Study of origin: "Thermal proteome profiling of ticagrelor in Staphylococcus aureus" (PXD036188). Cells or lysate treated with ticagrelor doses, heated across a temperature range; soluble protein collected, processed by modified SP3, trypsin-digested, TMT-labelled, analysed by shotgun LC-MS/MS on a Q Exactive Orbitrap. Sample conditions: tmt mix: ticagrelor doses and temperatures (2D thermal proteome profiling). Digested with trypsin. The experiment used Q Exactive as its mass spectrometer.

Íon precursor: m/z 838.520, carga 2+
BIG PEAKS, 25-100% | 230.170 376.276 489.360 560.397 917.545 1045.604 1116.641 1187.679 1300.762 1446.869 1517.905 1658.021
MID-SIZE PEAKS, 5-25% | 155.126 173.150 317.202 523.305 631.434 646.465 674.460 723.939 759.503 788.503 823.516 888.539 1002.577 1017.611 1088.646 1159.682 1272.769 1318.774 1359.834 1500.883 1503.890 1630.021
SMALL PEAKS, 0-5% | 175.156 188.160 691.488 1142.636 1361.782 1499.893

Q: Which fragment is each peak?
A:
m/z 376.276: y1 +K(tmt)
m/z 489.360: y2 +L
m/z 560.397: y3 +A
m/z 631.434: y4 +A
m/z 888.539: y6 +EQ
m/z 1002.577: y7 +N
m/z 1359.834: y8 +K(tmt)
m/z 317.202: b1 +(tmt)-S
m/z 674.460: b2 +K(tmt)
m/z 788.503: b3 +N
m/z 917.545: b4 +E
m/z 1045.604: b5 +Q
m/z 523.305: b5 2+
m/z 1116.641: b6 +A
m/z 1187.679: b7 +A
m/z 1300.762: b8 +L
m/z 646.465: a2
m/z 1017.611: a5
m/z 1088.646: a6
m/z 1159.682: a7
m/z 1272.769: a8
m/z 230.170: intact tag

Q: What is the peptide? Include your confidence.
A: (tmt)-SK(tmt)NEQAALK(tmt) (99%)

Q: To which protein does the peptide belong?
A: Maebl (CNH36_09280, A0AAU8X150), residues 93 to 101; the same sequence is also encoded elsewhere (other genes: 20).

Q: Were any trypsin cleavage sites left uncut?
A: 1, after K2.

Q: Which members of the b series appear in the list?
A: b1, b2, b3, b4, b5, b6, b7 and b8.